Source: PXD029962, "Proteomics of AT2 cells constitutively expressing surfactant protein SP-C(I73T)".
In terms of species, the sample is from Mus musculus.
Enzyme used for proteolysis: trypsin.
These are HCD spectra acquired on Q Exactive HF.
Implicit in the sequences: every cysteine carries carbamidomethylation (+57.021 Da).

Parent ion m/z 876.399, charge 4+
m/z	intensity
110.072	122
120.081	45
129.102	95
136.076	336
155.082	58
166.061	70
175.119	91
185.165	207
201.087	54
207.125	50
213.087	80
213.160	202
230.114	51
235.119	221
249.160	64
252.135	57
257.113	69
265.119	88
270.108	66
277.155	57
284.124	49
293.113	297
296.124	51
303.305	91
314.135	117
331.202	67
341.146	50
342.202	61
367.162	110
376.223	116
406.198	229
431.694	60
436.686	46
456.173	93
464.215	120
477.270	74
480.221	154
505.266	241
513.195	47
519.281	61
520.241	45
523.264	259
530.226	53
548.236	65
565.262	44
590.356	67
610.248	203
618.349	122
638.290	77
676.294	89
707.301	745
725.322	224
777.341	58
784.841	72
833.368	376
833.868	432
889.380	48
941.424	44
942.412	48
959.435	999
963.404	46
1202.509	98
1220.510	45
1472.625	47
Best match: VLYEIPDTYAQTEGGAEPPGPDAGDPHSDFNSR (0.90)
Mods: none
Theoretical neutral mass: 3501.5597 Da
Backbone bonds with an ion: 12 of 32
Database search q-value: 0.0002
Protein match: Proline-rich protein 15-like protein (Prr15l, Q8JZM2)
Position in protein: 21-53
Matched peaks: 175.119 is y1, 523.264 is y4, 638.290 is y5, 725.322 is y6, 431.694 is y7^2, 959.435 is y8, 480.221 is y8^2, 784.841 is y15^2, 833.368 is y16^2, 213.160 is b2, 376.223 is b3, 505.266 is b4, 618.349 is b5, 941.424 is y8-H2O, 942.412 is y8-NH3, 889.380 is y17-NH3^2, 185.165 is a2, 477.270 is a4, 590.356 is a5, 155.082 is PG internal, 201.087 is AE internal, 207.125 is PH-CO internal, 213.087 is PD internal, 230.114 is QT internal, 235.119 is PH internal, 249.160 is LY-CO internal, 252.135 is PPG internal, 265.119 is TY internal, 270.108 is GPD internal, 277.155 is LY internal, 284.124 is PDA internal, 293.113 is YE internal, 296.124 is PDT-H2O internal, 314.135 is PDT internal, 341.146 is GPDA internal, 367.162 is PGPD internal, 406.198 is LYE internal, 456.173 is PDAGD internal, 464.215 is TYAQ internal, 519.281 is LYEI internal, 548.236 is PDTYA internal, 676.294 is PDTYAQ internal, 110.072 is imm(H), 120.081 is imm(F), 136.076 is imm(Y), 833.868 is y16^2 isotope